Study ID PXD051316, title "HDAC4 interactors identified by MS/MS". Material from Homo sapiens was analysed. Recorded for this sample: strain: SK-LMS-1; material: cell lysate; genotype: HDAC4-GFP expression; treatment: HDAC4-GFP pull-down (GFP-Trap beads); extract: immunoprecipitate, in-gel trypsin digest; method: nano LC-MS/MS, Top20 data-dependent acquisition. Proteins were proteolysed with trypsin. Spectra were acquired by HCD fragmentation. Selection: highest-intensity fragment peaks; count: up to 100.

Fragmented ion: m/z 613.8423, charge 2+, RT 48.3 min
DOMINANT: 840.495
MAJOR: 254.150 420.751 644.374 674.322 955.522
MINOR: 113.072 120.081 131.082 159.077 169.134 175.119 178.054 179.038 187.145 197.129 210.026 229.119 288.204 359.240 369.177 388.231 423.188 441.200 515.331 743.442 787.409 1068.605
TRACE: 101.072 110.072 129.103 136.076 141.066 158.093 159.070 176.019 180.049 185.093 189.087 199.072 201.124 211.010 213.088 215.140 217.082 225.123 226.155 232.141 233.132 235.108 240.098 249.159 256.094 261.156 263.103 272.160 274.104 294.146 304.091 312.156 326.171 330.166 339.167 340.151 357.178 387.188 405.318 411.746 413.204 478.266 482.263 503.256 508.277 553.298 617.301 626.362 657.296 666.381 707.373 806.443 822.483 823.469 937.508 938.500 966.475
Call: GTLDPVEK[Formyl]ALR
Conf.: 90%
Other possibilities: n/a
Chemical formula: C53H91N15O18
Calculated mass: 1225.6667 Da
Mass error: +2.8 ppm
Bonds covered: 9 of 10
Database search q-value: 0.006
Taxon: Homo sapiens
Measured neutral mass: 1225.670 Da
Marked peaks:
* 175.119 = y_1
* 288.204 = y_2
* 359.240 = y_3
* 515.331 = y_4
* 644.374 = y_5
* 743.442 = y_6
* 840.495 = y_7
* 420.751 = y_7++
* 955.522 = y_8
* 478.266 = y_8++
* 1068.605 = y_9
* 159.077 = b_2
* 272.160 = b_3
* 387.188 = b_4
* 158.093 = y_1-NH3
* 626.362 = y_5-H2O
* 822.483 = y_7-H2O
* 823.469 = y_7-NH3
* 411.746 = y_7-H2O++
* 937.508 = y_8-H2O
* 938.500 = y_8-NH3
* 141.066 = b_2-H2O
* 254.150 = b_3-H2O
* 369.177 = b_4-H2O
* 131.082 = a_2
* 169.134 = int PV-CO
* 185.093 = int DP-CO
* 187.145 = int TL-CO
* 197.129 = int PV
* 201.124 = int LD-CO
* 213.088 = int DP
* 215.140 = int TL
* 229.119 = int LD
* 312.156 = int DPV
* 326.171 = int LDP
* 330.166 = int TLD
* 339.167 = int EK[Formyl]A-H2O
* 357.178 = int EK[Formyl]A
* 441.200 = int DPVE
* 482.263 = int PVEK[Formyl]
* 553.298 = int PVEK[Formyl]A
* 666.381 = int PVEK[Formyl]AL